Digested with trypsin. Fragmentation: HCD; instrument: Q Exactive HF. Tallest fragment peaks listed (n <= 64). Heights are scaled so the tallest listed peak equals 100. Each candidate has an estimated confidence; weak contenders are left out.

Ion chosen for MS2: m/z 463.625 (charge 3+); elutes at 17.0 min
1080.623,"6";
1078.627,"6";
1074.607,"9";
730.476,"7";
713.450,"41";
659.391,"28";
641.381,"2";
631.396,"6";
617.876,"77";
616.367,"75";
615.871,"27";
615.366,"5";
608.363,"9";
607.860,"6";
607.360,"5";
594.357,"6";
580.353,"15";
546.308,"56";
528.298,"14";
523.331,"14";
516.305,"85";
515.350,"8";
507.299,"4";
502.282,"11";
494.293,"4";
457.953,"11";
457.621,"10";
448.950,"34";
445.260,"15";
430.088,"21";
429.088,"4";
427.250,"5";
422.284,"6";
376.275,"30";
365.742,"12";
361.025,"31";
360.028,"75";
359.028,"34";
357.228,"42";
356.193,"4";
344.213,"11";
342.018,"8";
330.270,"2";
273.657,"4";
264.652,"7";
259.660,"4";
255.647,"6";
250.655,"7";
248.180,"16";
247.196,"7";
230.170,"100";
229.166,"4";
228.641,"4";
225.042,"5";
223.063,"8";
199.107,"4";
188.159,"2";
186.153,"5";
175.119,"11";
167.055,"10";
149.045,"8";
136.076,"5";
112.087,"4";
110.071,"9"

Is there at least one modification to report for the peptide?
Yes. To be listed: a TMT 6/10/11-plex tag on the N-terminus and a TMT 6/10/11-plex tag on K8.

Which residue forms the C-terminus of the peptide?
It is lysine (K).

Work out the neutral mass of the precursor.
Computed: 1387.853 Da. Method: (m/z − 1.00728) × 3.

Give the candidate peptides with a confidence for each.
(tmt)-NTTIPTRK(tmt) (prob. 0.95)

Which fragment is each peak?
376.275  y1
730.476  y4
365.742  y4^2+
422.284  y5^2+
523.331  y7^2+
344.213  b1
445.260  b2
546.308  b3
659.391  b4
507.299  b7^2+
515.350  y2-17
713.450  y4-17
357.228  y4-17^2+
427.250  b2-18
528.298  b3-18
641.381  b4-18
631.396  a4
457.621  parent-18^3+
457.953  parent-17^3+
112.087  Imm-R-17
230.170  intact tag

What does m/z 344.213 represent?
The signal at m/z 344.213 is annotated b1: the first residue (N), charge 1+.